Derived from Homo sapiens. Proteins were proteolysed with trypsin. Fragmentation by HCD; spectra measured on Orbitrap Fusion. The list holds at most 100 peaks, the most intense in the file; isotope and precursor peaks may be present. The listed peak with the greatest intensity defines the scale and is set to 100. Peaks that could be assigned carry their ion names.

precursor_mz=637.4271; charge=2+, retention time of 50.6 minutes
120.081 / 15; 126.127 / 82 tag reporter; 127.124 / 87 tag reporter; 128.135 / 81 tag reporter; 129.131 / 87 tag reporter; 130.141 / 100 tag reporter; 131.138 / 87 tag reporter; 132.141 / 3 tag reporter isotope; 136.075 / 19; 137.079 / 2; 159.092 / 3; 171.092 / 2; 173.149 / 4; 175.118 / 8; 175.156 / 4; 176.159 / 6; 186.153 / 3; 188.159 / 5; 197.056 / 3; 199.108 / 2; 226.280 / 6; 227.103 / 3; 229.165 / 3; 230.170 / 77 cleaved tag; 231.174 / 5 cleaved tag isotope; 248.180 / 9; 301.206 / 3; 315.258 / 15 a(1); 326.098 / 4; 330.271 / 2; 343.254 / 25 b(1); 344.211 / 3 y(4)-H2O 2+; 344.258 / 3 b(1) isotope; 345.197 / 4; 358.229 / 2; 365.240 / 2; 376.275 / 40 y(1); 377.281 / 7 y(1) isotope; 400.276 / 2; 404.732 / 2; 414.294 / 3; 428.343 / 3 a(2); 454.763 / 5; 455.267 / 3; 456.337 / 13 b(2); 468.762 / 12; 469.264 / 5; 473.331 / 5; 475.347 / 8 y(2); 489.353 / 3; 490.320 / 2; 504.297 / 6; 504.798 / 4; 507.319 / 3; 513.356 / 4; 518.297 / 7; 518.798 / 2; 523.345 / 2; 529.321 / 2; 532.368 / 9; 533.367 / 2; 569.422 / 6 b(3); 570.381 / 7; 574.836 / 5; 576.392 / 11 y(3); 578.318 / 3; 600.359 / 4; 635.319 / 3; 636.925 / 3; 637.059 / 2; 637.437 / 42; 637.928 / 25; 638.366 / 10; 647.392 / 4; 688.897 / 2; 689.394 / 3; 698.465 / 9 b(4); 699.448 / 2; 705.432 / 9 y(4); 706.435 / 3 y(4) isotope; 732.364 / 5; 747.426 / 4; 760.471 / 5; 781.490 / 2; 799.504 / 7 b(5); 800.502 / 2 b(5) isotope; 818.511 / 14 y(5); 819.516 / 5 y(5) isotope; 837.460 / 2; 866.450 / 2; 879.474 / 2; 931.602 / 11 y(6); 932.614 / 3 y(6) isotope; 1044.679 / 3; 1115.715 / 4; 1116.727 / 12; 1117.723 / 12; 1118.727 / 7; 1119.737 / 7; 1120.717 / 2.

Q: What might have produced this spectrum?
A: [TMT6plex]-LILETVK[TMT6plex], probability 98%

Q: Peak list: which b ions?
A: b1, b2, b3, b4 and b5.

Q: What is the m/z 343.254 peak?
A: Assignment for m/z 343.254: b(1), i.e. the first residue (L), charge 1+.